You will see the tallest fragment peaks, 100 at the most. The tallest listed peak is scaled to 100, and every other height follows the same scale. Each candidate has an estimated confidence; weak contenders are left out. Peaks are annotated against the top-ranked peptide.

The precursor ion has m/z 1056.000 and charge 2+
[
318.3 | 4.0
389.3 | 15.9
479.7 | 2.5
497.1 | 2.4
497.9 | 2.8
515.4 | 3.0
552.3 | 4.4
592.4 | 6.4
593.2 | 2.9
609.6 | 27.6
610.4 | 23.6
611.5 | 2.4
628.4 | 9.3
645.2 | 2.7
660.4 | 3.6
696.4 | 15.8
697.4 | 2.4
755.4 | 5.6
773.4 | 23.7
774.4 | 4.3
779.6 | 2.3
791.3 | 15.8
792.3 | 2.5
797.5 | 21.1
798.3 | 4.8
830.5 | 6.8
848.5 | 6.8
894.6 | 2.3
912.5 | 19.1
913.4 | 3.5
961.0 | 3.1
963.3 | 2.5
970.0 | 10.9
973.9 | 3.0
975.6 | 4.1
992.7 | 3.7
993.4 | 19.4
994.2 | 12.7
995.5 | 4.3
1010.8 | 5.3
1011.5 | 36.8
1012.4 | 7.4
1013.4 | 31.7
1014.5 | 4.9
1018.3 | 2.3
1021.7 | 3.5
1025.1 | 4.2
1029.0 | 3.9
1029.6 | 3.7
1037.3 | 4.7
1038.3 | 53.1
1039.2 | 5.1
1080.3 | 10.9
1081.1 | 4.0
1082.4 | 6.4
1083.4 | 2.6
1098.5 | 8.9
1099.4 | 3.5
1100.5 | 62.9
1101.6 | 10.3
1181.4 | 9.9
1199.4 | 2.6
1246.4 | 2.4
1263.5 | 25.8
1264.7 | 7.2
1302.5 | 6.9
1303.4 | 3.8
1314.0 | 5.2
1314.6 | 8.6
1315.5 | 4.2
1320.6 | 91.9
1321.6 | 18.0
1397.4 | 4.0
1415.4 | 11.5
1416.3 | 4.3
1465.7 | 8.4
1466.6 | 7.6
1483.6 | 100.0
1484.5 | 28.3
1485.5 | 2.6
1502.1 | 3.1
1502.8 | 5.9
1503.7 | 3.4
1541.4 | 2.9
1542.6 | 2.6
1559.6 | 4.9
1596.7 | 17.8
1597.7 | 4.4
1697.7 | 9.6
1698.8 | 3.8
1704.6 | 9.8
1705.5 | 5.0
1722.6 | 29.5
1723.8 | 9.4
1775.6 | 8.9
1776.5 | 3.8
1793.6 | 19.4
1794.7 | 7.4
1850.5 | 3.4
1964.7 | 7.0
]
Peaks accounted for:
| m/z | ion |
|---|---|
| 318.3 | y3+ |
| 389.3 | y4+ |
| 497.1 | b5-H2O+ |
| 515.4 | b5+ |
| 552.3 | y5+ |
| 592.4 | y6-NH3+ |
| 593.2 | y6-NH3+ isotope |
| 609.6 | y6+ |
| 628.4 | b6+ |
| 696.4 | y7+ |
| 697.4 | y7+ isotope |
| 773.4 | b7-H2O+ |
| 791.3 | b7+ |
| 792.3 | b7+ isotope |
| 797.5 | y8+ |
| 798.3 | y8+ isotope |
| 830.5 | b8-H2O+ |
| 848.5 | b8+ |
| 912.5 | y9+ |
| 913.4 | y9+ isotope |
| 970.0 | y18++ |
| 993.4 | b9-H2O+ |
| 995.5 | y10-H2O+ |
| 1011.5 | b9+ |
| 1012.4 | b9+ isotope |
| 1013.4 | y10+ |
| 1014.5 | y10+ isotope |
| 1082.4 | y11-H2O+ |
| 1098.5 | b10+ |
| 1099.4 | b10+ isotope |
| 1100.5 | y11+ |
| 1101.6 | y11+ isotope |
| 1181.4 | b11-H2O+ |
| 1246.4 | y12-NH3+ |
| 1263.5 | y12+ |
| 1264.7 | y12+ isotope |
| 1302.5 | y13-H2O+ |
| 1303.4 | y13-H2O+ isotope |
| 1314.6 | b12+ |
| 1315.5 | b12+ isotope |
| 1320.6 | y13+ |
| 1321.6 | y13+ isotope |
| 1415.4 | b13+ |
| 1416.3 | b13+ isotope |
| 1465.7 | y14-H2O+ |
| 1483.6 | y14+ |
| 1484.5 | y14+ isotope |
| 1502.8 | b14+ |
| 1503.7 | b14+ isotope |
| 1559.6 | b15+ |
| 1596.7 | y15+ |
| 1597.7 | y15+ isotope |
| 1697.7 | y16+ |
| 1698.8 | y16+ isotope |
| 1704.6 | b16-H2O+ |
| 1705.5 | b16-H2O+ isotope |
| 1722.6 | b16+ |
| 1723.8 | b16+ isotope |
ID: TAQLTIYGYSTDTSGYAGNK (99%)
PTMs: none
Theoretical neutral mass: 2109.9855 Da
Explained intensity: 76%
Cleavages seen: 15 of 19
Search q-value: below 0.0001
Residues the ladder does not order: T1-A2, Q3-L4, G18-K20

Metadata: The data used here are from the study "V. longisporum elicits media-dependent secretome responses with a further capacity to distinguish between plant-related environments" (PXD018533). Organism: Verticillium longisporum. Experimental condition: strain: Vl43; material: culture supernatant (exoproteome); medium: simulated xylem medium; time: 4 days in test medium after 4 days pre-culture. Protein digestion was performed with trypsin. Instrument: LTQ Orbitrap Velos; fragmentation: CID. Expect fragment mass errors of up to 0.5 m/z.